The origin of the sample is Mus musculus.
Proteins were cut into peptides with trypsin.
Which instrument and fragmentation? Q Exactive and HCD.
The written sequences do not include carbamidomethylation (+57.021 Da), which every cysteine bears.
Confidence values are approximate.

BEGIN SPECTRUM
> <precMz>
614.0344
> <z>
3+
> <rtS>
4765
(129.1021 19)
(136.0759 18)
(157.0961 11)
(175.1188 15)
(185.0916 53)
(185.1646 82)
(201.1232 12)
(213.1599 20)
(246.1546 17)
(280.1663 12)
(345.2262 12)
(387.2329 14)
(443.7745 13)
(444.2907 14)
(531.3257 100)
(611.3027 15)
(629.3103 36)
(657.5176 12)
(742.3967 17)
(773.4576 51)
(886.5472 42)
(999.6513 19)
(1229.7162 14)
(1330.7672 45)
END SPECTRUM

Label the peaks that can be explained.
175.1188 is y1 +R | 246.1546 is y2 +A | 345.2262 is y3 +V | 444.2907 is y4 +V | 531.3257 is y5 +S | 773.4576 is y6 +K[GG] | 387.2329 is y6++ | 886.5472 is y7 +L | 443.7745 is y7++ | 1229.7162 is y10 +TEI | 1330.7672 is y11 +T | 213.1599 is b2 +VL | 185.1646 is a2 | 157.0961 is PS-CO internal | 185.0916 is PS internal | 201.1232 is SI internal | 629.3103 is PSITTE internal

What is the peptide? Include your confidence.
{"VLPSITTEILK[GG]SVVAR": 0.99}

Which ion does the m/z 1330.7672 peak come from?
Peak at m/z 1330.7672, assigned y11: the last 11 residues (TTEILKSVVAR), charge 1+.